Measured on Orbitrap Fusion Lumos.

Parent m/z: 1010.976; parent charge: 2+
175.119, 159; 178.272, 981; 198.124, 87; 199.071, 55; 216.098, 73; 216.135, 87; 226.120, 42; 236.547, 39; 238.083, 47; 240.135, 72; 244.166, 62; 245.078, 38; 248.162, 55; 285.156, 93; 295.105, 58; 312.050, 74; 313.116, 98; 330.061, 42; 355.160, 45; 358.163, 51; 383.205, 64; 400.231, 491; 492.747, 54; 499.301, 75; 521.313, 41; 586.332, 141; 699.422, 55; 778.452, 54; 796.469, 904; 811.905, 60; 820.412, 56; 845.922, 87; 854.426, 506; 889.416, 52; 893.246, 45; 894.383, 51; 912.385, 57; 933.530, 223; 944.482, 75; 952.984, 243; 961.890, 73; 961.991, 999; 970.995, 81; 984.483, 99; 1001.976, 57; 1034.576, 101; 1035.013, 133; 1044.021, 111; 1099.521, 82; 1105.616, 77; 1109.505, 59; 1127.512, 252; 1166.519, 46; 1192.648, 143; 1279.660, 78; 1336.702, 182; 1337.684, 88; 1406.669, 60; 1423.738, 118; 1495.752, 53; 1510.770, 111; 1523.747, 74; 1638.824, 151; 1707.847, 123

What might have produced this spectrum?
SKS[Phospho]QSSGSSATHPISVPGAR
Probability correct: 0.98
Could also be: none

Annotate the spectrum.
y1+ 175.12 | y4+ 400.23 | y5+ 499.30 | y6+ 586.33 | y7+ 699.42 | y8+ 796.47 | y9+ 933.53 | y10+ 1034.58 | y11+ 1105.62 | y12+ 1192.65 | y14+ 1336.70 | y15+ 1423.74 | y16+ 1510.77 | y17+ 1638.82 | b2+ 216.14 | y4-NH3+ 383.21 | y8-H2O+ 778.45 | y18-H3PO4+ 1707.85 | y18-H3PO4++ 854.43 | b2-H2O+ 198.12 | b3-H3PO4+ 285.16 | b12-H3PO4+ 1127.51 | b16-H3PO4+ 1523.75 | parent-H3PO4++ 961.99 | parent-H2O++ 1001.98 | int(QS) 216.10 | int(PGA) 226.12 | y14+ 13C 1337.68